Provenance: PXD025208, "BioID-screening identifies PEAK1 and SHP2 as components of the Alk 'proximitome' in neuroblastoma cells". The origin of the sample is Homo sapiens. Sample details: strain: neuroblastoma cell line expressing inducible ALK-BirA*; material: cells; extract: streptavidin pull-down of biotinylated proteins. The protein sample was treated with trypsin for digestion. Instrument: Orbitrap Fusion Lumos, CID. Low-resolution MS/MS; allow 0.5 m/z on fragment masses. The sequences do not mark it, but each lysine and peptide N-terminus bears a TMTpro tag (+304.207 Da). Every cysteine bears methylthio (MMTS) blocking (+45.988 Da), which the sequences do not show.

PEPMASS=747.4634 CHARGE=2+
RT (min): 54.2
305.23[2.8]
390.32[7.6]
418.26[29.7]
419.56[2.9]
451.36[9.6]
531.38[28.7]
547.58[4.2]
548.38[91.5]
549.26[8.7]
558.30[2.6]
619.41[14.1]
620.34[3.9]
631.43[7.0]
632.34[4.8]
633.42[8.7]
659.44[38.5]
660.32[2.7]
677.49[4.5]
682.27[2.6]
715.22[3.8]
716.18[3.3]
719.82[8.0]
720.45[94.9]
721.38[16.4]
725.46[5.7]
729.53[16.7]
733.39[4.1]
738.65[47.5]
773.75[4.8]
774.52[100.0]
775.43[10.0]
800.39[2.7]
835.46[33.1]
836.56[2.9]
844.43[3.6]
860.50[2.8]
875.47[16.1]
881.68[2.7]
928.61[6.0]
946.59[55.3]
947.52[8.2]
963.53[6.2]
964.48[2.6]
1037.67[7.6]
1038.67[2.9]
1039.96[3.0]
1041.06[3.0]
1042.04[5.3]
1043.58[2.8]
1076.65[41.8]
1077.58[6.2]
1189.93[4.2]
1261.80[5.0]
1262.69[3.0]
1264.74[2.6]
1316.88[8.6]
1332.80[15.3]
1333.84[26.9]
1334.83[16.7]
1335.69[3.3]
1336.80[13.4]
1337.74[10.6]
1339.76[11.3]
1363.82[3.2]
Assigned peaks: 451.36 y1 +K; 548.38 y2 +P; 619.41 y3 +A; 720.45 y4 +T; 1076.65 y7 +ENI; 418.26 b1 +I; 774.52 b4 +ENI; 875.47 b5 +T; 946.59 b6 +A; 1043.58 b7 +P; 531.38 y2-17; 928.61 b6-18; 390.32 a1; 633.42 a3; 738.65 precursor-18(2+); 549.26 y2 13C; 620.34 y3 13C; 721.38 y4 13C; 775.43 b4 13C; 1077.58 y7 13C
Peptide: IENITAPK
Certainty: 99%
Modifications: only the fixed ones; Calculated mass: 1492.9110 Da; Mass error: +0.8 ppm; Matched intensity: 65%; Cleavages seen: 5 of 7; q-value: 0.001; Protein: Inactive serine protease PAMR1 (PAMR1, Q6UXH9); Position in protein: 449-456; Taxon: Homo sapiens; Residues the ladder does not order: E2-I4